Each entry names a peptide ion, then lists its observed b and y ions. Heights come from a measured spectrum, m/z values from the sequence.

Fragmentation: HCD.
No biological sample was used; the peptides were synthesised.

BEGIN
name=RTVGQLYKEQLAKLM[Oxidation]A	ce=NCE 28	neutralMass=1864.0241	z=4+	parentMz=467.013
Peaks
	207.627 = 6 = b4++
	237.090 = 13 = y2
	258.156 = 32 = b2
	271.656 = 11 = b5++
	328.198 = 3 = b6++
	331.699 = 3 = y6++
	350.174 = 14 = y3
	357.224 = 60 = b3
	404.222 = 2 = y10+++
	414.246 = 70 = b4
	441.916 = 4 = y11+++
	478.269 = 23 = y4
	524.297 = 34 = y9++
	538.298 = 19 = b9++
	542.305 = 100 = b5
	543.654 = 3 = b14+++
	549.307 = 56 = y5
	570.315 = 4 = y15+++
	592.666 = 2 = b15+++
	602.328 = 21 = b10++
	605.829 = 91 = y10++
	655.389 = 12 = b6
	658.870 = 2 = b11++
	662.371 = 61 = y11++
	694.388 = 2 = b12++
	726.400 = 2 = y12++
	754.911 = 2 = y13++
	758.436 = 1 = b13++
	790.449 = 6 = y7
	818.452 = 9 = b7
	919.492 = 11 = y8
	1047.587 = 2 = y9
END

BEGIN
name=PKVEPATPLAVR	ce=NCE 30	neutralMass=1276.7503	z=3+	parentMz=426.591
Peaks
	175.119 = 10 = y1
	226.155 = 7 = b2
	274.187 = 4 = y2
	276.163 = 4 = b5++
	278.184 = 51 = y5++
	311.682 = 6 = b6++
	325.223 = 3 = b3
	328.708 = 3 = y6++
	345.224 = 32 = y3
	362.205 = 5 = b7++
	454.266 = 9 = b4
	458.309 = 34 = y4
	477.274 = 2 = y9++
	551.319 = 1 = b5
	555.361 = 100 = y5
	622.356 = 12 = b6
	656.409 = 8 = y6
	723.404 = 8 = b7
END

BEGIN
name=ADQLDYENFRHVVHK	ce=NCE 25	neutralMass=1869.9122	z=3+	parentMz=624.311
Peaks
	147.113 = 2 = y1
	187.071 = 17 = b2
	284.172 = 4 = y2
	315.130 = 27 = b3
	428.214 = 7 = b4
	518.794 = 4 = y8++
	543.241 = 2 = b5
	583.315 = 9 = y9++
	664.847 = 27 = y10++
	722.360 = 98 = y11++
	778.902 = 100 = y12++
	842.931 = 38 = y13++
	862.911 = 2 = b14++
	900.445 = 10 = y14++
END

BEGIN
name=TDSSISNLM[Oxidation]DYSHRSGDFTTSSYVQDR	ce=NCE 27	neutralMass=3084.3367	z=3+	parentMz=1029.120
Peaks
	175.119 = 44 = y1
	217.082 = 32 = b2
	304.114 = 12 = b3
	391.146 = 23 = b4
	504.230 = 8 = b5
	680.336 = 9 = y5
	767.368 = 6 = y6
	809.876 = 22 = y14++
	812.357 = 8 = b14++
	818.389 = 10 = b8
	854.400 = 9 = y7
	878.406 = 28 = y15++
	921.922 = 39 = y16++
	941.897 = 19 = b17++
	955.448 = 10 = y8
	1003.454 = 43 = y17++
	1056.496 = 13 = y9
	1060.967 = 33 = y18++
	1134.485 = 57 = y19++
	1191.027 = 31 = y20++
	1203.564 = 30 = y10
	1248.048 = 37 = y21++
	1291.564 = 100 = y22++
	1348.106 = 13 = y23++
	1391.622 = 11 = y24++
	1435.138 = 9 = y25++
END

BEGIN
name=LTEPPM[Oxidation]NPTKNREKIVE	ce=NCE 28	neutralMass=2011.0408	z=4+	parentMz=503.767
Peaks
	148.060 = 9 = y1
	215.139 = 14 = b2
	247.129 = 3 = y2
	405.235 = 1 = y10+++
	492.261 = 1 = y12+++
	524.612 = 12 = y13+++
	551.619 = 2 = b14+++
	556.963 = 100 = y14+++
	599.977 = 6 = y15+++
	607.349 = 5 = y10++
	622.336 = 2 = b16+++
	633.660 = 6 = y16+++
	664.370 = 3 = y11++
	786.414 = 8 = y13++
	834.941 = 14 = y14++
END